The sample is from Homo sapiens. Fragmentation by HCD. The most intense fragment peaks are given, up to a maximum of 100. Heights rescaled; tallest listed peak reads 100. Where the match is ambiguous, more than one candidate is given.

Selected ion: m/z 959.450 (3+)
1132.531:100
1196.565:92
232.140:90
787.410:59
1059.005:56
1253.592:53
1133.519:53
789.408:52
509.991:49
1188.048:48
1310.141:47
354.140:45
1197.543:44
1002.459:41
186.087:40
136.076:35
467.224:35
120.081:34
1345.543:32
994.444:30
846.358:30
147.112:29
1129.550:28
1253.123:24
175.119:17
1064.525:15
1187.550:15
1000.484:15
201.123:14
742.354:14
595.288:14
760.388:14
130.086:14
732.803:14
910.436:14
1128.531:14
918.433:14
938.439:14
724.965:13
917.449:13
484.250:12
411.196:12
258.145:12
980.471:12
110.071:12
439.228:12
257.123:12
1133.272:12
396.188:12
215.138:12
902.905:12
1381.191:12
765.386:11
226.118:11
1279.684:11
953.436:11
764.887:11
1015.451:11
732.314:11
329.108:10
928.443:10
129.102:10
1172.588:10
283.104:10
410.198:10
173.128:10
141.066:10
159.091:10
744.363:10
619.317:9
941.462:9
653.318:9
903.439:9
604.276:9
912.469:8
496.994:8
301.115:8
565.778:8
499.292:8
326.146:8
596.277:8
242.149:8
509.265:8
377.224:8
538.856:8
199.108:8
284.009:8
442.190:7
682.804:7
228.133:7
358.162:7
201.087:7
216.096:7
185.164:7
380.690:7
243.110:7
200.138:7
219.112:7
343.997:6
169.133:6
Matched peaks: 175.119 [y1]; 232.140 [y2]; 604.276 [y5]; 760.388 [y6]; 380.690 [y6++]; 732.314 [y12++]; 846.358 [y14++]; 902.905 [y15++]; 938.439 [y16++]; 1002.459 [y17++]; 1059.005 [y18++]; 1132.531 [y19++]; 1196.565 [y20++]; 1253.123 [y21++]; 1310.141 [y22++]; 186.087 [b3]; 257.123 [b4]; 484.250 [b6]; 1187.550 [y20-H2O++]; 1188.048 [y20-NH3++]; 354.140 [b5-NH3]; 467.224 [b6-NH3]; 595.288 [b7-NH3]; 742.354 [b8-NH3]; 953.436 [parent-NH3+++]; 200.138 [internal NL-CO]; 228.133 [internal NL]; 242.149 [internal LQ]; 120.081 [Imm-F]; 159.091 [Imm-W]
Likeliest peptide: GGAANLQFIQALLDSEEENDRAWDGR isolated at M+1
How sure: uncertain
Alternative assignments: GGAANLQ(+0.98)FIQALLDSEEENDRAWDGR (outside chance)
Deamidation and a 13C precursor both add about 1 Da.
From protein: DDB1- and CUL4-associated factor 11 (DCAF11, Q8TEB1) | Protein positions: 61-86 | Neutral mass: 2875.328 Da (M+1 peak)